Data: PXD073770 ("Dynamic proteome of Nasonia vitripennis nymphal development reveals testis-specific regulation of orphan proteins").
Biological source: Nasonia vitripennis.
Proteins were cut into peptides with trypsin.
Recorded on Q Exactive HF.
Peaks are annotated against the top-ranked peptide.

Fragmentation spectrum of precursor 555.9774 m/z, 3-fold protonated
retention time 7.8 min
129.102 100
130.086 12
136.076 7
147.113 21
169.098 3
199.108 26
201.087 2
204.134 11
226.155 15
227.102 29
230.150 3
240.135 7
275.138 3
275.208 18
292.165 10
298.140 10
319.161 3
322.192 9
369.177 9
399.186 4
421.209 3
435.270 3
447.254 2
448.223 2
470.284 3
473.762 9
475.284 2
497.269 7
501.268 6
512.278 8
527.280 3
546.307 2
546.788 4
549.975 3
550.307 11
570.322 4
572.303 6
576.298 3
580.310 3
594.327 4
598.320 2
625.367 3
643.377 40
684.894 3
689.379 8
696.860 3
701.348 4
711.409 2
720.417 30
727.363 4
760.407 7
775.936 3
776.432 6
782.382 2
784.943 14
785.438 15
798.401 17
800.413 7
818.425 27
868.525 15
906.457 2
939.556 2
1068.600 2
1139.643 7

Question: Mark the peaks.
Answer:
* 147.113 = y1
* 275.208 = y2
* 475.284 = y4
* 643.377 = y6
* 322.192 = y6^2
* 868.525 = y8
* 939.556 = y9
* 470.284 = y9^2
* 1068.600 = y10
* 1139.643 = y11
* 570.322 = y11^2
* 684.894 = y13^2
* 720.417 = y14^2
* 784.943 = y15^2
* 227.102 = b2
* 298.140 = b3
* 399.186 = b4
* 527.280 = b5
* 598.320 = b6
* 727.363 = b7
* 798.401 = b8
* 448.223 = b9^2
* 512.278 = b10^2
* 760.407 = b15^2
* 129.102 = y1-H2O
* 130.086 = y1-NH3
* 625.367 = y6-H2O
* 711.409 = y14-H2O^2
* 775.936 = y15-H2O^2
* 776.432 = y15-NH3^2
* 580.310 = b6-H2O
* 199.108 = a2
* 549.975 = p-H2O^3
* 550.307 = p-NH3^3
* 169.098 = internal AP
* 201.087 = internal EA
* 226.155 = internal PK
* 230.150 = internal TK
* 240.135 = internal PAA
* 369.177 = internal AEAP
* 497.269 = internal PAAEK
* 594.327 = internal PKPAAE
* 785.438 = y15^2+i

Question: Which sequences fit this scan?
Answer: PEATKAEAPKPAAEKK - 99%

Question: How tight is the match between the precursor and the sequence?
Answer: m/z (calc) = 555.9772; error = +0.4 ppm.

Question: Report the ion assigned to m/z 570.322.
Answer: Ion: y11^2. m/z: 570.322. Corresponds to the last 11 residues (AEAPKPAAEKK), charge 2+.